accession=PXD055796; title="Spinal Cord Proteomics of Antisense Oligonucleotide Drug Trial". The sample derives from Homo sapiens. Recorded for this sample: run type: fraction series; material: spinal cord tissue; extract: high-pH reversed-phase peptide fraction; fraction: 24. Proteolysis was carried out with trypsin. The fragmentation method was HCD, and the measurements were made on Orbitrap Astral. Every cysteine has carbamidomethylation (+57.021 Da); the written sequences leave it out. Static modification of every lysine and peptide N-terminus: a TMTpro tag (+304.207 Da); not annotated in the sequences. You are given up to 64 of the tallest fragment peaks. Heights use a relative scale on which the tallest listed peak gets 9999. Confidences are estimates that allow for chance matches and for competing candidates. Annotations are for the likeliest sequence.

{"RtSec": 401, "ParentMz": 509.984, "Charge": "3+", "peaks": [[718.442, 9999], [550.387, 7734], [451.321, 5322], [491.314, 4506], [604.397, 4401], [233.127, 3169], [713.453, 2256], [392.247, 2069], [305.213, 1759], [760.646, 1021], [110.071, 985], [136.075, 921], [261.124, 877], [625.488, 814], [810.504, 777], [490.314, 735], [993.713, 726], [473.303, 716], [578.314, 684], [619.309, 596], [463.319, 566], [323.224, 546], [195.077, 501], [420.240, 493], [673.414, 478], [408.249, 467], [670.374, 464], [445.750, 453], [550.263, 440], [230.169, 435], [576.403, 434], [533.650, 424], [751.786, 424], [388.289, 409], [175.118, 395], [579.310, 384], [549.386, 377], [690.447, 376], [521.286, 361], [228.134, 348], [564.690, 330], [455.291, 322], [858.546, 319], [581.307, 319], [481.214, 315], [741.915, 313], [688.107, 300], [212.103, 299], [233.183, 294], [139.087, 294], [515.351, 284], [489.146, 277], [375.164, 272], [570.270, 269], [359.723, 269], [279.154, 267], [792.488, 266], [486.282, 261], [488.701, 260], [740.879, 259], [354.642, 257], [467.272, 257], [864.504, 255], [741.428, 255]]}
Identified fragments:
  136.075 immonium Y
  212.103 int. NP
  228.134 int. LN
  233.127 int. PY-CO
  261.124 int. PY
  305.213 intact tag
  375.164 int. NPY
  392.247 b1
  451.321 y1
  463.319 a2
  473.303 b2-H2O
  491.314 b2
  550.387 y2
  576.403 a3
  604.397 b3
  690.447 a4
  713.453 y3
  718.442 b4
  792.488 y4-H2O
  810.504 y4
Interpretation: SVLNPYVK (confident)
Molecular formula: C59[13C]14H120N12[15N]4O18 | Monoisotopic mass: 1526.9318 Da | Backbone bonds with an ion: 7 of 7 | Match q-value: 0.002 | Protein: ATP synthase peripheral stalk subunit OSCP, mitochondrial (ATP5PO, P48047) | Location: 77-84 | Organism: Homo sapiens | Cleavage: one end was not made by the enzyme